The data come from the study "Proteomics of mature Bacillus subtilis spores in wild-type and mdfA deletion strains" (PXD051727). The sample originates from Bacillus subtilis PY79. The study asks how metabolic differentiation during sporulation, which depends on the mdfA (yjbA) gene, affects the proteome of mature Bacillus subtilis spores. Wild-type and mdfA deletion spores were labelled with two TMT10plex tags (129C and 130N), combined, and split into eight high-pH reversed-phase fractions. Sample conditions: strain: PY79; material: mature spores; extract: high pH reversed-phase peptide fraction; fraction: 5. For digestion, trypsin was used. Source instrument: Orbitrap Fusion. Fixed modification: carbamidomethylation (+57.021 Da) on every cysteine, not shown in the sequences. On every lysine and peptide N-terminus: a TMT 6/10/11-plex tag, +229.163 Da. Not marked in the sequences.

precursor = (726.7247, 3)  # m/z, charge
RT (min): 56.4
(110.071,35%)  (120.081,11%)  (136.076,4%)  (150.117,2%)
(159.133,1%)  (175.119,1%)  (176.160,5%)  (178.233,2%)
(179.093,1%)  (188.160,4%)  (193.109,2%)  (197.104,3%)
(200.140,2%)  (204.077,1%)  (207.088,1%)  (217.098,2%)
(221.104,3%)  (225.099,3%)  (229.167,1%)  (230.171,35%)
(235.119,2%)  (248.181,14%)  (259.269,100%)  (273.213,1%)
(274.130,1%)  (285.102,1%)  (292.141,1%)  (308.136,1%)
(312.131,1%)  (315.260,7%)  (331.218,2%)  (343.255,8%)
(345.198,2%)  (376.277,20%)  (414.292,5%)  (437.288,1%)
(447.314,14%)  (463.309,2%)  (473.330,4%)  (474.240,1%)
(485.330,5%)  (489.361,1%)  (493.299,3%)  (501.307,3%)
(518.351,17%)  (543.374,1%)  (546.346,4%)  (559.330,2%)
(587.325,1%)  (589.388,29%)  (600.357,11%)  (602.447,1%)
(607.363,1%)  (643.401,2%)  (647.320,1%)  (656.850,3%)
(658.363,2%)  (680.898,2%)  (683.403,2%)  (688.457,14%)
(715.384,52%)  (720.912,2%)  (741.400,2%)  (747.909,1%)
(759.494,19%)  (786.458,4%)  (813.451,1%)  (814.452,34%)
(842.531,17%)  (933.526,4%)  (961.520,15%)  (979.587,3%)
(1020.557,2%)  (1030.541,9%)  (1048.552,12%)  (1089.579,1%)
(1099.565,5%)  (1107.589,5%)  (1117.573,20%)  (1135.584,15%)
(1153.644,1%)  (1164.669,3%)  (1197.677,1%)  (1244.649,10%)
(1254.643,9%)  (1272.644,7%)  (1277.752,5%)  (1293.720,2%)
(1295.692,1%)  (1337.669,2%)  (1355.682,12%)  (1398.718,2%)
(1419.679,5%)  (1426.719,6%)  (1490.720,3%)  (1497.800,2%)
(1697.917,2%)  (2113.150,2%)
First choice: IAADDVFSSHM[+15.9949]AVAAAK [high]
Modified residues: oxidation on M11 | Elemental formula: C90[13C]8H158N22[15N]2O29S | Calculated monoisotopic mass: 2177.1556 Da | Precursor error: -1.5 ppm | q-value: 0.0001 | Protein: Beta-ketoacyl-[acyl-carrier-protein] synthase III 1 (fabHA, O34746) | Order taken from the database: none
Assigned peaks: 110.071 [immonium H]; 120.081 [immonium F]; 197.104 [int. SH-28]; 207.088 [int. SH-18]; 225.099 [int. SH]; 230.171 [intact tag]; 285.102 [int. HM[+15.9949]]; 312.131 [int. SSH]; 315.260 [a1]; 343.255 [b1]; 376.277 [y1]; 414.292 [b2]; 447.314 [y2]; 485.330 [b3]; 518.351 [y3]; 589.388 [y4]; 600.357 [b4]; 688.457 [y5]; 715.384 [b5]; 759.494 [y6]; 786.458 [a6]; 814.452 [b6]; 842.531 [y7-64]; 933.526 [a7]; 961.520 [b7]; 979.587 [y8-64]; 1020.557 [a8]; 1030.541 [b8-18]; 1048.552 [b8]; 1107.589 [a9]; 1117.573 [b9-18]; 1135.584 [b9]; 1244.649 [a10]; 1254.643 [b10-18]; 1272.644 [b10]; 1355.682 [b11-64]; 1419.679 [b11]; 1426.719 [b12-64]; 1490.720 [b12]